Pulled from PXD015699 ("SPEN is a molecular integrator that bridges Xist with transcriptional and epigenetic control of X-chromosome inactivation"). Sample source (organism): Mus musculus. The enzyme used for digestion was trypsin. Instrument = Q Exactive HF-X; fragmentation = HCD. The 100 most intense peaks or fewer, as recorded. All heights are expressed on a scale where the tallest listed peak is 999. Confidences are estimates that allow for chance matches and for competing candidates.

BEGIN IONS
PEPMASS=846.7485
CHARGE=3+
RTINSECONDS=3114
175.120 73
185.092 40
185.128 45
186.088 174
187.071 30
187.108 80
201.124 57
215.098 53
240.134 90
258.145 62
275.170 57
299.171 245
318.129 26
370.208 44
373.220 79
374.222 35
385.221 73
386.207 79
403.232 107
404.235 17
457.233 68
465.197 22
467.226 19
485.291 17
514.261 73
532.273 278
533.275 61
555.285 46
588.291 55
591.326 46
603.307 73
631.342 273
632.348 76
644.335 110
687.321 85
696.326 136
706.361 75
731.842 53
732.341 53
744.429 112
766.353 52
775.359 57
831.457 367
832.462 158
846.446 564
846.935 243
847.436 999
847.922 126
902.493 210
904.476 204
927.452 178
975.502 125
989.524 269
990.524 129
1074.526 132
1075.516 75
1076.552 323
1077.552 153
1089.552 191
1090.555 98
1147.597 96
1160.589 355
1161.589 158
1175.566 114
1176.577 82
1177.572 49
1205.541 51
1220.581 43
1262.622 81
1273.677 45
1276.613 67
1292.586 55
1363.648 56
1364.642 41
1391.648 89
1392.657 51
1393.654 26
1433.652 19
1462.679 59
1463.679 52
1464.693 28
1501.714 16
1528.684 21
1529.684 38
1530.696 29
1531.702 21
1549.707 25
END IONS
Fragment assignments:
y2 +QK: 275.170
y3 +Q: 403.232
y4 +E: 532.273
y5 +V: 631.342
y6 +L: 744.429
y7 +S: 831.457
y8 +A: 902.493
y9 +S: 989.524
y10 +S: 1076.552
y11 +A: 1147.597
y12 +D: 1262.622
b2 +VS: 187.108
b3 +A: 258.145
b6 +TER: 644.335
b9 +PAD: 927.452
b10 +F: 1074.526
b11 +T: 1175.566
b11^2: 588.291
b12 +T: 1276.613
b13 +D: 1391.648
b13^2: 696.326
b14 +A: 1462.679
b14^2: 731.842
b15 +S: 1549.707
b15^2: 775.359
y3-H2O: 385.221
y3-NH3: 386.207
y4-H2O: 514.261
b3-H2O: 240.134
b13-H2O^2: 687.321
b15-H2O^2: 766.353
a13: 1363.648
int(AD): 187.071
int(SL): 201.124
int(TTD): 318.129
int(DFTT): 465.197
y3 13C: 404.235
y4 13C: 533.275
y5 13C: 632.348
b14^2 13C: 732.341
y7 13C: 832.462
y9 13C: 990.524
y10 13C: 1077.552
b11 13C: 1176.577
b11 13C2: 1177.572
a13 13C: 1364.642
b13 13C: 1392.657
b13 13C2: 1393.654
b14 13C: 1463.679
b14 13C2: 1464.693
Proposed sequence: VSATERPADFTTDASSASLVEQQK
ID confidence: 99%
Mods: none | Chemical formula: C106H172N30O42 | Share of listed intensity explained: 52% | From protein: Death-inducer obliterator 1 (Dido1, Q8C9B9) | Protein positions: 1446-1469 | Taxon: Mus musculus | Observed mass: 2537.224 Da | Order taken from the database: V1-S2, T4-R6, P7-D9, Q23-K24